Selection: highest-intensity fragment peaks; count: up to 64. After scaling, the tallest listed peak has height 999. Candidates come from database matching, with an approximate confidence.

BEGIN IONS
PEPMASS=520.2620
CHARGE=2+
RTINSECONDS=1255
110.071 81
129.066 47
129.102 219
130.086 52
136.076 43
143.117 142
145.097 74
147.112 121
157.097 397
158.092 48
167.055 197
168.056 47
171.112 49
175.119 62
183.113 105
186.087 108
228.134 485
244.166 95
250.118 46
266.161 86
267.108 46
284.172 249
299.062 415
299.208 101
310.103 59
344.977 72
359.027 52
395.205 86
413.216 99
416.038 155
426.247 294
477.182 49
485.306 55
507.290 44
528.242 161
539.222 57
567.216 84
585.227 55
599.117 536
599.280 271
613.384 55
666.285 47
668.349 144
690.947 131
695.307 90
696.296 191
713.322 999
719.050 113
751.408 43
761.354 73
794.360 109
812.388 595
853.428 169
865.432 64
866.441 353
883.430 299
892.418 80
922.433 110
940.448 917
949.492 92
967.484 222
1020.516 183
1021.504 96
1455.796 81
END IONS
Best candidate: VGAVNADEHK (confidence 99%)
PTMs: none
Chemical formula: C43H70N14O16
Calculated mass: 1038.5094 Da
Bond coverage: 9 of 9
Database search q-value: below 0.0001
Measured neutral mass: 1038.509 Da
Order not shown by the fragments: none
Peak identities:
  147.112 y1
  284.172 y2
  413.216 y3
  528.242 y4
  599.280 y5
  713.322 y6
  812.388 y7
  883.430 y8
  940.448 y9
  157.097 b2
  228.134 b3
  130.086 y1-NH3
  266.161 y2-H2O
  395.205 y3-H2O
  695.307 y6-H2O
  696.296 y6-NH3
  922.433 y9-H2O
  129.102 a2
  129.066 int. GA
  143.117 int. AV-CO
  158.092 int. NA-CO
  171.112 int. AV
  186.087 int. NA
  267.108 int. EH
  110.071 immonium H

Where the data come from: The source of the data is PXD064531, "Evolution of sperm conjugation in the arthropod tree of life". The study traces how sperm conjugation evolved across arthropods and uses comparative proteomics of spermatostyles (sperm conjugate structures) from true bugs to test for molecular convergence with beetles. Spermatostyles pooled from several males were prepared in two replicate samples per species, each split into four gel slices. Experimental condition: organism: Cuerna striata; material: spermatostyles (pooled from several males); extract: SDS-PAGE gel slice, in-gel tryptic digest; fraction: gel slice 3. The peptides result from digestion with trypsin. Instrument used: Orbitrap Fusion Lumos.